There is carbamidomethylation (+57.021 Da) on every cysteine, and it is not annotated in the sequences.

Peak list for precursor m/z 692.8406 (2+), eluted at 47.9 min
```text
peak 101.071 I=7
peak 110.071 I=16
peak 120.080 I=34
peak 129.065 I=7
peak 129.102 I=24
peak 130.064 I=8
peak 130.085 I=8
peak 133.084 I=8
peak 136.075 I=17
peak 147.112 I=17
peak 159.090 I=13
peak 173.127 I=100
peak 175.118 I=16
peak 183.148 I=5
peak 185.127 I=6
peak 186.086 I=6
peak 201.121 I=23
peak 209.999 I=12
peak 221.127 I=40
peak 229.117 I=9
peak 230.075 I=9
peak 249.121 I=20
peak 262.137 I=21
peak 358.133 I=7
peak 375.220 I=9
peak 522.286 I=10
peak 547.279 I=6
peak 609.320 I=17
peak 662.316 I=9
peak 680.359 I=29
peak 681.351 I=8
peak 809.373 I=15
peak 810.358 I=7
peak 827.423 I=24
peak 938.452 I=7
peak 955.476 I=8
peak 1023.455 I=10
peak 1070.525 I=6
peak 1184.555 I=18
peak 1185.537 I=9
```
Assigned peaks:
a2: 221.127
imm(F): 120.080
y1-H2O: 129.102
b2: 249.121
y1: 147.112
y7: 809.373
y1-NH3: 130.085
imm(Q): 101.071
y5: 547.279
Suggested sequence: TFIDVFDAQSNK (99%)
Monoisotopic mass: 1383.6670 Da
Intensity explained: 27%
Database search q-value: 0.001
Neutral mass: 1383.667 Da
Order not fixed by the main ion series: T1-F2, I3-V5, F6-D7, A8-N11

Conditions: The digestion used trypsin. These spectra were measured on Q Exactive HF-X.